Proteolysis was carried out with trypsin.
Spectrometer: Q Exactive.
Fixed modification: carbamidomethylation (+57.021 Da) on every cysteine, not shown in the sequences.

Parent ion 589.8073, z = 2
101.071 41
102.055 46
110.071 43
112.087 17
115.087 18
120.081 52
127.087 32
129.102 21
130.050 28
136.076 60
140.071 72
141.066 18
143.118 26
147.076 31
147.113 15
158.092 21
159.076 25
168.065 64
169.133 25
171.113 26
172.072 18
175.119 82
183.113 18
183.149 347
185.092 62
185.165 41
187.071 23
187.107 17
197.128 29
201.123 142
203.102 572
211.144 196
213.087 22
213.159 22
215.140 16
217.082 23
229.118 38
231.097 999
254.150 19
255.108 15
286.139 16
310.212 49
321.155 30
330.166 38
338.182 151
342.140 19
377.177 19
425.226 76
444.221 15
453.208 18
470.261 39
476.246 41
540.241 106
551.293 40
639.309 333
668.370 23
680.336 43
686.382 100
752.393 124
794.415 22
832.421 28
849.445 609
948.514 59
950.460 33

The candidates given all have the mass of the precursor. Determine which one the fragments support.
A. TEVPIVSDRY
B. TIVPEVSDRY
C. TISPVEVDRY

Option A. How many b and y ions does each candidate match? 10 for A, 5 for B and 3 for C.

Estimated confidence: 0.99
Peak identities: 102.055 [imm E]; 112.087 [imm R-17]; 136.076 [imm Y]; 169.133 [int VP-28]; 183.149 [int PI-28]; 185.165 [int IV-28]; 187.107 [int VS]; 197.128 [int VP]; 201.123 [int EV-28]; 203.102 [a2]; 211.144 [int PI]; 213.087 [b2-18]; 213.159 [int IV]; 229.118 [int EV]; 231.097 [b2]; 310.212 [int VPI]; 321.155 [y2-17]; 330.166 [b3]; 338.182 [y2]; 425.226 [y7^2]; 453.208 [y3]; 540.241 [y4]; 639.309 [y5]; 668.370 [int PIVSDR]; 752.393 [y6]; 832.421 [y7-17]; 849.445 [y7]; 948.514 [y8]